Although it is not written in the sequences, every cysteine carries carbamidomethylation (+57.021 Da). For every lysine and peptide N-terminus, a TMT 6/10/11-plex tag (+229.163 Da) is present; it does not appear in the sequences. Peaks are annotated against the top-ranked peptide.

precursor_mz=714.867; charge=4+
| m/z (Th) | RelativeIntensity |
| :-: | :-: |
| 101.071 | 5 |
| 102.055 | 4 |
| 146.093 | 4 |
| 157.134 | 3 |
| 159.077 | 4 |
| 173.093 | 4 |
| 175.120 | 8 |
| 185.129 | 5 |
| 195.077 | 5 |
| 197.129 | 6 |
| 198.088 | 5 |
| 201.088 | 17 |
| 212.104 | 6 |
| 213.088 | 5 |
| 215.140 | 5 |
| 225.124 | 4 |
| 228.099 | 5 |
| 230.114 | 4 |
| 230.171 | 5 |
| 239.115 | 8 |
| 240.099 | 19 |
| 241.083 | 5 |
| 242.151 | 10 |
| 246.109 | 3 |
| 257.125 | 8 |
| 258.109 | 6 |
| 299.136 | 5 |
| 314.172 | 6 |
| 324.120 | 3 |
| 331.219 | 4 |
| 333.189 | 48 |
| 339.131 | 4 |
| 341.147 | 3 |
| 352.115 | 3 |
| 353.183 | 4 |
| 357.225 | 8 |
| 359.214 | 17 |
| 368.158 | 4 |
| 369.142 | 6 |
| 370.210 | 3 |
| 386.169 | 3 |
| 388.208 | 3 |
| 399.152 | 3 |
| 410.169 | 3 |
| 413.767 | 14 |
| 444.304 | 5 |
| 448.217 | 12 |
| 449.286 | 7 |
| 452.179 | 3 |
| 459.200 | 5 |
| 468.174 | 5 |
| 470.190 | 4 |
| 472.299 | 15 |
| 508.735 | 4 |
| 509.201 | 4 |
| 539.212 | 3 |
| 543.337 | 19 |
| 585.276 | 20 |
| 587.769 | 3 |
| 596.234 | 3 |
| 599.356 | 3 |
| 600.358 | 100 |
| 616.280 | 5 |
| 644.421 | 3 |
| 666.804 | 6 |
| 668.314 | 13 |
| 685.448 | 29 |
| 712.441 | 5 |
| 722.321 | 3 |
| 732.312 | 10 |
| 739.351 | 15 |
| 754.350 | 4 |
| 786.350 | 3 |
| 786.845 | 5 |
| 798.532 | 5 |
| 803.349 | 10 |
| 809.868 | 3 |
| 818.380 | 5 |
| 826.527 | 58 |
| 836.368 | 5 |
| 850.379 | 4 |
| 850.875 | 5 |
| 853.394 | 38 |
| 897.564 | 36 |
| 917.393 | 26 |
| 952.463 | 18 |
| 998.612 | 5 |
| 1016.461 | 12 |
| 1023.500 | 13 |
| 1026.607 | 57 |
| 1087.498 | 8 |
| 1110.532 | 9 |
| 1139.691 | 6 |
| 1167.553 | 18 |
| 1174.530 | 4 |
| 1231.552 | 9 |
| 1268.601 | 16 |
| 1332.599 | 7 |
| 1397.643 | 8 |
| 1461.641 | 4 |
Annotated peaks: 101.071 imm(Q), 102.055 imm(E), 157.134 int IA-CO, 159.077 int TG, 173.093 int AE-CO, 175.120 y_1, 185.129 int IA, 201.088 int AE, 228.099 int TGS-H2O, 230.114 int QE-CO, 230.171 cleaved tag, 240.099 int QE-H2O, 242.151 int IQ, 246.109 int TGS, 257.125 int QQ, 258.109 int QE, 314.172 int IAE, 331.219 a_1, 333.189 y_3, 359.214 b_1, 368.158 int QQE-H2O, 370.210 int IQQ, 386.169 int QQE, 444.304 a_2, 448.217 y_4, 459.200 y_8++, 472.299 b_2, 508.735 y_9++, 543.337 b_3, 585.276 y_5, 587.769 y_11++, 600.358 b_4, 616.280 y_12++, 666.804 y_13++, 668.314 y_6-CH4SO, 722.321 y_14-H2O++, 732.312 y_6, 739.351 y_7-CH4SO, 786.350 y_15-H2O++, 786.845 y_15-NH3++, 798.532 a_6, 803.349 y_7, 826.527 b_6, 850.379 y_16-H2O++, 850.875 y_16-NH3++, 853.394 y_8-CH4SO, 897.564 b_7, 917.393 y_8, 952.463 y_9-CH4SO, 998.612 a_8, 1016.461 y_9, 1023.500 y_10-CH4SO, 1026.607 b_8, 1087.498 y_10, 1110.532 y_11-CH4SO, 1139.691 b_9, 1167.553 y_12-CH4SO, 1174.530 y_11, 1231.552 y_12, 1268.601 y_13-CH4SO, 1332.599 y_13, 1397.643 y_14-CH4SO, 1461.641 y_14
Interpretation: EIAGLIAEIQQETGSAVNAM(ox)HDGTR (99%)
Chemical formula: C116[13C]4H199N34[15N]O43S; Theoretical neutral mass: 2855.4286 Da; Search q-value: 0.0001; Organism: Desulfitobacterium hafniense; Measured neutral mass: 2855.439 Da

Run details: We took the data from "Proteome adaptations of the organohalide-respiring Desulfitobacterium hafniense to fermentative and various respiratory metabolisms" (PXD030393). Sample species: Desulfitobacterium hafniense DCB-2. Experimental condition: strain: DCB-2; material: cells; extract: OFF-Gel peptide fraction; fraction: 01. Digestion of the proteins employed trypsin. Which instrument and fragmentation? Orbitrap Fusion Lumos and HCD.